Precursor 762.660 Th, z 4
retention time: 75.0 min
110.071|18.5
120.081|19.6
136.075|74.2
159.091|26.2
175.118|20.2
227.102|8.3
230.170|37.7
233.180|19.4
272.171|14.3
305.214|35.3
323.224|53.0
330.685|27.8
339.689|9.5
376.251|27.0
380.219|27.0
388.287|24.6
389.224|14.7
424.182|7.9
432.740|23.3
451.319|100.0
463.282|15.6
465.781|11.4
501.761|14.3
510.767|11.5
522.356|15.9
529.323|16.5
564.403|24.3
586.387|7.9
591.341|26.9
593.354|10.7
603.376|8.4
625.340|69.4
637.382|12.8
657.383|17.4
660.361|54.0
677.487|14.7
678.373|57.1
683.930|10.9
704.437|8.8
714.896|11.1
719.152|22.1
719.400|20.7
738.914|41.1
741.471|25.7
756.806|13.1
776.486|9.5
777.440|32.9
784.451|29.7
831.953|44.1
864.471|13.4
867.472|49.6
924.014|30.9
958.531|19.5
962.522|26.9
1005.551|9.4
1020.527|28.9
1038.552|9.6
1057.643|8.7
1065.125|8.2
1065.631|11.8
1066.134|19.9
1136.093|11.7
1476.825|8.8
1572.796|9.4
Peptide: [TMTpro]-ASQSVSSSYLAWYQQK[TMTpro]PGQAPR 99%
PTMs: a TMTpro tag on the N-terminus and a TMTpro tag on K16; Elemental formula: C124[13C]14H213N33[15N]4O40; Explained intensity: 49%; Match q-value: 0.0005; Source protein: Immunoglobulin kappa variable 3-20 (IGKV3-20, P01619); Organism: Homo sapiens; Residues the ladder does not order: P17-A20
Labelled peaks:
110.071|18.5 unassigned
120.081|19.6 unassigned
136.075|74.2 Y immonium
159.091|26.2 W immonium
175.118|20.2 y1+
227.102|8.3 unassigned
230.170|37.7 unassigned
233.180|19.4 unassigned
272.171|14.3 y2+
305.214|35.3 tag ion
323.224|53.0 unassigned
330.685|27.8 unassigned
339.689|9.5 unassigned
376.251|27.0 b1+
380.219|27.0 unassigned
388.287|24.6 unassigned
389.224|14.7 unassigned
424.182|7.9 unassigned
432.740|23.3 unassigned
451.319|100.0 unassigned
463.282|15.6 b2+
465.781|11.4 unassigned
501.761|14.3 unassigned
510.767|11.5 unassigned
522.356|15.9 unassigned
529.323|16.5 y7++
564.403|24.3 unassigned
586.387|7.9 unassigned
591.341|26.9 b3+
593.354|10.7 y8++
603.376|8.4 unassigned
625.340|69.4 y6+
637.382|12.8 unassigned
657.383|17.4 y9++
660.361|54.0 b4-H2O+
677.487|14.7 unassigned
678.373|57.1 b4+
683.930|10.9 unassigned
704.437|8.8 unassigned
714.896|11.1 unassigned
719.152|22.1 unassigned
719.400|20.7 unassigned
738.914|41.1 y10++
741.471|25.7 unassigned
756.806|13.1 unassigned
776.486|9.5 unassigned
777.440|32.9 b5+
784.451|29.7 unassigned
831.953|44.1 y11++
864.471|13.4 b6+
867.472|49.6 y12++
924.014|30.9 y13++
958.531|19.5 unassigned
962.522|26.9 unassigned
1005.551|9.4 y14++
1020.527|28.9 b8-H2O+
1038.552|9.6 unassigned
1057.643|8.7 y7+
1065.125|8.2 unassigned
1065.631|11.8 unassigned
1066.134|19.9 unassigned
1136.093|11.7 y17++
1476.825|8.8 y10+
1572.796|9.4 unassigned

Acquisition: Sample origin: Homo sapiens. Protease used: trypsin. Acquisition details: instrument Orbitrap Exploris 480, fragmentation HCD.